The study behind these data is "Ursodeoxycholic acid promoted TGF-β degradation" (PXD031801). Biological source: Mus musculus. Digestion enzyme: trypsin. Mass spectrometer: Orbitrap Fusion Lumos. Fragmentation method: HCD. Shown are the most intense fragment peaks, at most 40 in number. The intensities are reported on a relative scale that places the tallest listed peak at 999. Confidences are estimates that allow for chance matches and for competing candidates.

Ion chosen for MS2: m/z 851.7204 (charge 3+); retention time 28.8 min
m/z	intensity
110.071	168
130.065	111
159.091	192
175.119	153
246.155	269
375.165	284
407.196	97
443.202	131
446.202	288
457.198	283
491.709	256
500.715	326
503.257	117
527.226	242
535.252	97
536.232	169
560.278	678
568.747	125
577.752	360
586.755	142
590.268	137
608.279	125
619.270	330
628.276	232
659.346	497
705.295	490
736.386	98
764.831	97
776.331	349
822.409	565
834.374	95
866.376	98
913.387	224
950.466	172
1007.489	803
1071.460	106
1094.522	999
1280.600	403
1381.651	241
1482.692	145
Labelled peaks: 175.119 [y1 +R]; 246.155 [y2 +A]; 503.257 [y5 +GAE]; 560.278 [y6 +G]; 659.346 [y7 +V]; 822.409 [y8 +Y]; 950.466 [y9 +Q]; 1007.489 [y10 +G]; 1094.522 [y11 +S]; 1280.600 [y12 +W]; 1381.651 [y13 +T]; 1482.692 [y14 +T]; 705.295 [b5]; 776.331 [b6 +A]; 913.387 [b7 +H]; 457.198 [b7^2]; 500.715 [b8^2 +S]; 1071.460 [b9 +A]; 536.232 [b9^2]; 586.755 [b10^2 +T]; 866.376 [b15^2]; 491.709 [b8-H2O^2]; 527.226 [b9-H2O^2]; 577.752 [b10-H2O^2]; 628.276 [b11-H2O^2]; 764.831 [b13-H2O^2]; 375.165 [TWS internal]; 110.071 [Imm-H]; 159.091 [Imm-W]
Possible peptides:
* [Carbamyl]-NNYRNAHSATTWSGQYVGGAEAR (confidence 85%)
* none of these (confidence 15%)
Mods: carbamylation on the N-terminus | Precursor error: -5.8 ppm | Bonds covered: 16 of 22 | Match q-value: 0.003 | Source protein: Streptavidin (P22629) | Precursor neutral mass: 2552.139 Da